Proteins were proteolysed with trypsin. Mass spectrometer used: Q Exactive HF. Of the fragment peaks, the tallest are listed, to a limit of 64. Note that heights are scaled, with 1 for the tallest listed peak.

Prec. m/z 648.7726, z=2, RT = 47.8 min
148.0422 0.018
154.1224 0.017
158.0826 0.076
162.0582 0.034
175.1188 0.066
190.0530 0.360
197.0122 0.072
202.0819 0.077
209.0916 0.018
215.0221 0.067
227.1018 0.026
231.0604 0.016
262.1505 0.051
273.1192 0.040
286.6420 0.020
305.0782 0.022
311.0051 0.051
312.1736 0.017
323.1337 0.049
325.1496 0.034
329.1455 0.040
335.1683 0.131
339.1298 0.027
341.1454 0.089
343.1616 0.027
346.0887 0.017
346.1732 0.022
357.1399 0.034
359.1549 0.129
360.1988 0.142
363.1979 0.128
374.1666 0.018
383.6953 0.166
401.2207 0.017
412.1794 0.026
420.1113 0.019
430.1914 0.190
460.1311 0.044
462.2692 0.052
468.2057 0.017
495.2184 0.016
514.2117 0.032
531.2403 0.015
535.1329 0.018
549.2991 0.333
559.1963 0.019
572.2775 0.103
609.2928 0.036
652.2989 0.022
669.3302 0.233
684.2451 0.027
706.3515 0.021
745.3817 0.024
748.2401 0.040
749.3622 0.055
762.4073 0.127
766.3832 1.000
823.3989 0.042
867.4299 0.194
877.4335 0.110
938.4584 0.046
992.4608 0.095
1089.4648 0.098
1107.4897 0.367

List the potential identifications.
[+42.0106]-M[+15.9949]DDDNVSVTSR
Reliability: 99%

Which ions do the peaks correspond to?
a1+ (162.06); y1+ (175.12); b1+ (190.05); y2+ (262.15); b2+ (305.08); DNV internal (329.15); DDD internal (346.09); y3-NH3+ (346.17); y3+ (363.20); b3+ (420.11); DDDN internal (460.13); y4+ (462.27); b4+ (535.13); y5+ (549.30); b6-CH4SO+ (684.25); y7-NH3+ (745.38); b6+ (748.24); y7+ (762.41); y8+ (877.43); y9+ (992.46); y10+ (1107.49)

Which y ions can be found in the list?
y1, y2, y3, y4, y5, y7, y8, y9 and y10.

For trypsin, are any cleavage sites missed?
Count: 0.

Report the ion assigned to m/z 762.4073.
m/z 762.4073 is labelled y7+, which refers to the last 7 residues (NVSVTSR), charge 1+.

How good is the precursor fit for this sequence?
Calculation gives m/z 648.7723, hence an error of +0.5 ppm.